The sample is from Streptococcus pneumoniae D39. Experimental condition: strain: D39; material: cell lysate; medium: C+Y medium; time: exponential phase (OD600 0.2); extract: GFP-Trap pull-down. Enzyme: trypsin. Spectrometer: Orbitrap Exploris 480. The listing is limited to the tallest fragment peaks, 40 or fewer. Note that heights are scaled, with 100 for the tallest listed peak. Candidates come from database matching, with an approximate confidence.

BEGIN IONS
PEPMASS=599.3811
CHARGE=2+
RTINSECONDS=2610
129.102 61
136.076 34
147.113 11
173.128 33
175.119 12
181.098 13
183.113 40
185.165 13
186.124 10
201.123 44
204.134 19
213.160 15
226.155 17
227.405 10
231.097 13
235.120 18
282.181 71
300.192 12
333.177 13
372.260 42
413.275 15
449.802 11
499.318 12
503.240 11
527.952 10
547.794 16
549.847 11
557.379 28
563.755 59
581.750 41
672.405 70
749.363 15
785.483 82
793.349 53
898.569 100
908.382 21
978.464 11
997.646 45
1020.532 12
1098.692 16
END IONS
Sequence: VTVLIDGKPKK
Assignment confidence: very strong
Not ruled out: none found
Modifications: none
Molecular formula: C55H100N14O15
Theoretical neutral mass: 1196.7493 Da
Precursor error: -1.3 ppm
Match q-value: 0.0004
Neutral mass: 1196.748 Da
Residues whose order the peaks leave open: G7-K8, P9-K10
Peak assignments:
y1-H2O	129.102
y1	147.113
a2	173.128
b2-H2O	183.113
int. VL-CO	185.165
int. GK	186.124
b2	201.123
int. VL	213.160
int. KP	226.155
b3-H2O	282.181
b3	300.192
y3	372.260
b4	413.275
y9(2+)	499.318
y10(2+)	549.847
y5	557.379
y6	672.405
y7	785.483
y8	898.569
y9	997.646
y10	1098.692